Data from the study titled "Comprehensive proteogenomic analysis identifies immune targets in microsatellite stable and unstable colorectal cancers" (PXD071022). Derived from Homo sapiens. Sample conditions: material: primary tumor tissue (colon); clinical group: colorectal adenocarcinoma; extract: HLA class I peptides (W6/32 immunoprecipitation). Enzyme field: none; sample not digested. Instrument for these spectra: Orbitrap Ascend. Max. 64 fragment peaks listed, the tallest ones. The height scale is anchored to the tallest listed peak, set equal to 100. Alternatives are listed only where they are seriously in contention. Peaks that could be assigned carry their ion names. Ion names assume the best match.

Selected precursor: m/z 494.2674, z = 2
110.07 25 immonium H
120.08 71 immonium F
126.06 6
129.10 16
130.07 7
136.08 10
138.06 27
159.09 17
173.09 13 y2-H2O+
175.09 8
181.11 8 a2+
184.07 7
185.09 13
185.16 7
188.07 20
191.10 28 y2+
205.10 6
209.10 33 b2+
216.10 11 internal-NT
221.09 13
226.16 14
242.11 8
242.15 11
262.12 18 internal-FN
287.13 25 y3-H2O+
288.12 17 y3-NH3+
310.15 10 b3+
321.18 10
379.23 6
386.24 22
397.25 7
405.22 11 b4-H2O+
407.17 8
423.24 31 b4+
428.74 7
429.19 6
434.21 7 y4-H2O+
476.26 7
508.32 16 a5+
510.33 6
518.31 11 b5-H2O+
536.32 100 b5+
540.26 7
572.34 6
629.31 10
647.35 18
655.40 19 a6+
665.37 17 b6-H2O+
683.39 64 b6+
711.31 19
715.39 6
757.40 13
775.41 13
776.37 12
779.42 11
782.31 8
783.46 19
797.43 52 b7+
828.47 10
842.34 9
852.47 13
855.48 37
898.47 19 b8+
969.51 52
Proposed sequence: HATLLFNTA, almost certain
Calculated mass: 986.5185 Da; Error: +1.7 ppm; Matched intensity: 53%; Species: Homo sapiens; Precursor neutral mass: 986.520 Da